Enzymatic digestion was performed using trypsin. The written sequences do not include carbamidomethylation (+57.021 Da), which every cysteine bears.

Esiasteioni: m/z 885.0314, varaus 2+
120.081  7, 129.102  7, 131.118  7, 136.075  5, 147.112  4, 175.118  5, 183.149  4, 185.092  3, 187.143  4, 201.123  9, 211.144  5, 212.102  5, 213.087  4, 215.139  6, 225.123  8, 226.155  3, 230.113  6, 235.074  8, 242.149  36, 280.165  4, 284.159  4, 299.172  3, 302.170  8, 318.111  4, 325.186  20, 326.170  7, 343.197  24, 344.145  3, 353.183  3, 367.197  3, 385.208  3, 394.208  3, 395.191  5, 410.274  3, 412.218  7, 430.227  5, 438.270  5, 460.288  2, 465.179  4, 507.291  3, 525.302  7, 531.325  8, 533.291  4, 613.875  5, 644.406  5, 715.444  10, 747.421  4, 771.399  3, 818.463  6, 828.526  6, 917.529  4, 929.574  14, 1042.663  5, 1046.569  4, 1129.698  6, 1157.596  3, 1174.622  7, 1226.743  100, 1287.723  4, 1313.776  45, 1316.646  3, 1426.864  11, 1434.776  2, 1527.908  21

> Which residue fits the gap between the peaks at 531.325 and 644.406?
Taking the difference yields 113.081, in agreement with leucine or isoleucine (L/I), residue mass 113.084.

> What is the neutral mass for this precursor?
1768.048 Da, i.e. (m/z − 1.00728) × 2.

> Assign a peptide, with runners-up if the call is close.
IQTLSPSLTIAIATLAR
Est. probability: 99%

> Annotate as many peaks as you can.
175.118 (y1), 185.092 (int. SP), 187.143 (int. TL-CO), 201.123 (int. LS), 212.102 (int. QT-H2O), 215.139 (int. TL), 225.123 (b2-NH3), 230.113 (int. QT), 242.149 (b2), 284.159 (int. TLS-H2O), 302.170 (int. TLS), 325.186 (b3-H2O), 326.170 (b3-NH3), 343.197 (b3), 385.208 (int. LSPS), 430.227 (int. QTLS), 438.270 (b4-H2O), 460.288 (y4), 525.302 (b5-H2O), 531.325 (y5), 613.875 (y12^2+), 644.406 (y6), 715.444 (y7), 828.526 (y8), 929.574 (y9), 1042.663 (y10), 1129.698 (y11), 1226.743 (y12), 1313.776 (y13), 1426.864 (y14), 1527.908 (y15)